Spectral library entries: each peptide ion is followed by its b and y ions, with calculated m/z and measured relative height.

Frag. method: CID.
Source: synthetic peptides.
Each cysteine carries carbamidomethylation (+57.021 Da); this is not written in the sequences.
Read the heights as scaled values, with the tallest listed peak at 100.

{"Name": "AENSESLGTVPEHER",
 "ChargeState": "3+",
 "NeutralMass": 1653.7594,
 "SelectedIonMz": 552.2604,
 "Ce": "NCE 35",
 "mass_to_charge": [175.119, 201.087, 221.114, 285.635, 304.162, 315.130, 334.162, 383.696, 402.162, 434.220, 441.220, 462.730, 519.272, 531.205, 562.788, 570.263, 618.237, 627.310, 667.316, 670.826, 676.310, 727.847, 731.321, 740.831, 766.384, 788.342, 792.368, 867.432, 889.390, 924.453, 988.458, 1037.537, 1124.569, 1253.612],
 "rel": [1, 15, 1, 1, 1, 3, 11, 3, 3, 1, 2, 9, 5, 5, 11, 1, 4, 10, 24, 18, 1, 100, 1, 1, 2, 1, 2, 1, 1, 2, 1, 1, 1, 1],
 "assignment": ["y1", "b2", "y3++", "y4++", "y2", "b3", "y5++", "y6++", "b4", "y7++", "y3", "y8++", "y9++", "b5", "y10++", "y4", "b6", "y11++", "y5", "y12++", "b13++", "y13++", "b7", "b14++", "y6", "b8", "y14++", "y7", "b9", "y8", "b10", "y9", "y10", "y11"]}

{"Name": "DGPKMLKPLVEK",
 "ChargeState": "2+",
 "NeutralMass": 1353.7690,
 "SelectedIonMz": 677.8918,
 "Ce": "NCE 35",
 "mass_to_charge": [270.108, 276.155, 357.231, 375.224, 398.203, 434.241, 488.308, 490.784, 529.244, 540.318, 543.341, 585.361, 591.868, 604.839, 620.378, 642.328, 713.456, 770.423, 826.540, 867.476, 957.580, 980.560, 1079.628, 1085.675, 1208.671],
 "rel": [1, 13, 2, 3, 2, 1, 1, 1, 3, 1, 2, 13, 7, 8, 100, 8, 7, 4, 10, 1, 12, 4, 8, 1, 3],
 "assignment": ["b3", "y2", "y6++", "y3", "b4", "b8++", "y4", "b9++", "b5", "b10++", "y9++", "y5", "y10++", "b11++", "y11++", "b6", "y6", "b7", "y7", "b8", "y8", "b9", "b10", "y9", "b11"]}

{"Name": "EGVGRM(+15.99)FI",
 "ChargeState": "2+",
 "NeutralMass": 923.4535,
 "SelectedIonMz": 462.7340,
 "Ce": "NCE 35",
 "mass_to_charge": [132.102, 187.071, 250.135, 279.170, 286.140, 320.168, 323.652, 343.161, 369.702, 397.187, 398.213, 426.206, 499.262, 582.307, 639.328, 646.298, 738.397, 793.366, 795.418],
 "rel": [7, 7, 1, 45, 7, 6, 1, 1, 52, 38, 12, 14, 2, 19, 100, 6, 5, 13, 1],
 "assignment": ["y1", "b2", "b5++", "y2", "b3", "y5++", "b6++", "b4", "y6++", "b7++", "y7++", "y3", "b5", "y4", "y5", "b6", "y6", "b7", "y7"]}

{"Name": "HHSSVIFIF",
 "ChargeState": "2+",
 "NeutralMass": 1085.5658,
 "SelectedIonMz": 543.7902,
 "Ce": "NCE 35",
 "mass_to_charge": [166.086, 225.098, 275.125, 279.170, 331.174, 362.157, 404.709, 426.239, 449.189, 461.251, 475.261, 548.258, 638.391, 661.342, 725.423, 808.410, 812.455, 921.494, 949.514],
 "rel": [2, 1, 1, 7, 1, 1, 38, 4, 1, 100, 1, 1, 1, 10, 1, 25, 1, 6, 1],
 "assignment": ["y1", "b4++", "b2", "y2", "b6++", "b3", "b7++", "y3", "b4", "b8++", "y8++", "b5", "y5", "b6", "y6", "b7", "y7", "b8", "y8"]}

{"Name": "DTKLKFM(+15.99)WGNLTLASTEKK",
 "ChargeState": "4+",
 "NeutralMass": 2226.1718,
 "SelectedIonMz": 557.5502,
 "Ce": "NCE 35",
 "mass_to_charge": [169.104, 173.092, 196.123, 198.115, 217.082, 245.146, 253.153, 259.489, 275.208, 293.171, 294.158, 296.669, 332.187, 345.177, 356.185, 367.216, 375.192, 387.887, 404.250, 413.206, 439.253, 440.733, 450.901, 458.261, 484.583, 495.795, 505.298, 522.278, 545.957, 547.948, 562.284, 581.327, 586.356, 590.647, 592.330, 608.650, 619.305, 628.341, 651.664, 663.367, 671.040, 674.367, 675.847, 704.722, 726.371, 733.424, 747.885, 776.451, 782.913, 818.432, 821.419, 861.948, 877.499, 880.460, 885.466, 912.472, 942.008, 976.993, 990.583, 1056.580, 1066.539, 1104.626, 1123.560, 1161.647, 1237.603, 1350.688],
 "rel": [1, 1, 1, 1, 4, 2, 2, 1, 22, 1, 1, 10, 15, 3, 2, 1, 1, 1, 6, 4, 9, 16, 2, 10, 22, 7, 22, 14, 25, 3, 4, 7, 8, 9, 72, 3, 39, 67, 8, 100, 52, 14, 36, 16, 58, 4, 4, 53, 47, 15, 5, 4, 6, 4, 3, 2, 1, 4, 1, 1, 2, 1, 1, 1, 1, 1],
 "assignment": ["y4+++", "b3++", "b5+++", "y5+++", "b2", "b6+++", "y4++", "y7+++", "y2", "y8+++", "b7+++", "y5++", "y6++", "b3", "b8+++", "b6++", "b9+++", "y11+++", "y3", "b10+++", "y8++", "b7++", "b11+++", "b4", "b12+++", "y9++", "y4", "b13+++", "b14+++", "y14+++", "b9++", "y11++", "b5", "y15+++", "y5", "b16+++", "b10++", "y16+++", "b17+++", "y6", "y17+++", "y12++", "b11++", "y18+++", "b12++", "b6", "y13++", "y7", "b13++", "b14++", "y14++", "b15++", "y8", "b7", "y15++", "b16++", "y16++", "b17++", "y9", "y18++", "b8", "y10", "b9", "y11", "b10", "b11"]}

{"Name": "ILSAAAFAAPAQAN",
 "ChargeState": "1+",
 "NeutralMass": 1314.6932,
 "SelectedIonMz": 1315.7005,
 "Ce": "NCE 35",
 "mass_to_charge": [500.246, 527.319, 571.283, 642.321, 674.387, 745.424, 816.461, 984.551, 1089.532, 1112.610, 1183.647, 1202.616],
 "rel": [69, 4, 55, 21, 6, 20, 100, 11, 4, 43, 83, 4],
 "assignment": ["y5", "b6", "y6", "y7", "b7", "b8", "b9", "b11", "y12", "b12", "b13", "y13"]}

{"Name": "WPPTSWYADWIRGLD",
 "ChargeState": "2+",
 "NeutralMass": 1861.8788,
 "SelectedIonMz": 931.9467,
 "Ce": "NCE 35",
 "mass_to_charge": [284.139, 381.192, 460.251, 473.243, 482.240, 554.775, 569.272, 573.336, 691.330, 741.854, 755.351, 759.415, 780.375, 790.381, 808.886, 838.907, 865.428, 874.442, 918.414, 945.479, 989.452, 1104.479, 1108.542, 1290.558, 1294.621, 1381.654, 1403.642, 1482.701, 1579.754, 1616.765],
 "rel": [3, 2, 8, 1, 1, 1, 2, 6, 2, 1, 5, 41, 10, 29, 12, 100, 33, 17, 9, 13, 2, 14, 27, 2, 8, 6, 2, 1, 30, 1],
 "assignment": ["b2", "b3", "y4", "y8++", "b4", "y9++", "b5", "y5", "y11++", "y12++", "b6", "y6", "b12++", "y13++", "b13++", "y14++", "b14++", "y7", "b7", "y8", "b8", "b9", "y9", "b10", "y10", "y11", "b11", "y12", "y13", "b13"]}

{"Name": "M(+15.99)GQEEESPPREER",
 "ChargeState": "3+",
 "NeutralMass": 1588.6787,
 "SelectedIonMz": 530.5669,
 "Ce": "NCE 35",
 "mass_to_charge": [175.119, 205.064, 217.106, 295.156, 304.162, 333.123, 343.683, 392.209, 433.204, 435.725, 462.165, 500.246, 564.768, 579.248, 589.305, 591.208, 629.289, 643.770, 686.358, 693.318, 708.291, 720.250, 721.829, 783.411, 807.283, 870.443, 904.335, 1001.388],
 "rel": [3, 9, 1, 1, 21, 17, 4, 60, 1, 67, 16, 67, 55, 1, 1, 4, 100, 15, 1, 51, 4, 5, 60, 1, 5, 1, 1, 1],
 "assignment": ["y1", "b2", "y3++", "y4++", "y2", "b3", "y5++", "y6++", "y3", "y7++", "b4", "y8++", "y9++", "b10++", "y4", "b5", "y10++", "b11++", "y5", "y11++", "b12++", "b6", "y12++", "y6", "b7", "y7", "b8", "b9"]}

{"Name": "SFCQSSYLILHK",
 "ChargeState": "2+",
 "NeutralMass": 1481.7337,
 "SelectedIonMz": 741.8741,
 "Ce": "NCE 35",
 "mass_to_charge": [284.172, 395.138, 397.256, 437.263, 510.340, 523.197, 544.809, 610.229, 623.424, 624.824, 668.821, 697.261, 698.358, 786.487, 860.324, 873.519, 960.551, 973.408, 1086.492, 1088.610, 1199.577, 1248.641, 1336.635],
 "rel": [10, 13, 20, 6, 27, 19, 5, 20, 20, 100, 15, 41, 48, 20, 7, 23, 43, 18, 7, 35, 9, 15, 18],
 "assignment": ["y2", "b3", "y3", "y7++", "y4", "b4", "y9++", "b5", "y5", "y10++", "b11++", "b6", "y11++", "y6", "b7", "y7", "y8", "b8", "b9", "y9", "b10", "y10", "b11"]}

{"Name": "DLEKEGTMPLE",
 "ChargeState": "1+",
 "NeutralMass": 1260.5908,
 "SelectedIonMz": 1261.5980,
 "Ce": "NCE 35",
 "mass_to_charge": [358.161, 358.197, 486.256, 489.238, 590.285, 615.298, 647.307, 672.320, 773.368, 776.349, 904.408, 904.444, 1001.461, 1033.487, 1114.545, 1146.571],
 "rel": [2, 2, 3, 1, 1, 1, 1, 2, 2, 100, 1, 1, 8, 1, 14, 1],
 "assignment": ["b3", "y3", "b4", "y4", "y5", "b5", "y6", "b6", "b7", "y7", "b8", "y8", "b9", "y9", "b10", "y10"]}

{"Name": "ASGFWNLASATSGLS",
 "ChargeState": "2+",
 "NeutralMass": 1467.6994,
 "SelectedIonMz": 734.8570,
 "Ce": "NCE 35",
 "mass_to_charge": [216.098, 219.134, 276.155, 363.166, 363.187, 464.235, 535.272, 549.246, 622.304, 663.289, 693.341, 776.373, 806.425, 847.410, 920.468, 934.442, 1005.479, 1106.526, 1106.548, 1193.559, 1250.580, 1253.616, 1363.664],
 "rel": [1, 4, 3, 14, 14, 38, 26, 28, 100, 22, 64, 49, 25, 97, 27, 28, 47, 35, 35, 41, 58, 1, 2],
 "assignment": ["b3", "y2", "y3", "b4", "y4", "y5", "y6", "b5", "y7", "b6", "y8", "b7", "y9", "b8", "y10", "b9", "b10", "b11", "y11", "b12", "b13", "y12", "b14"]}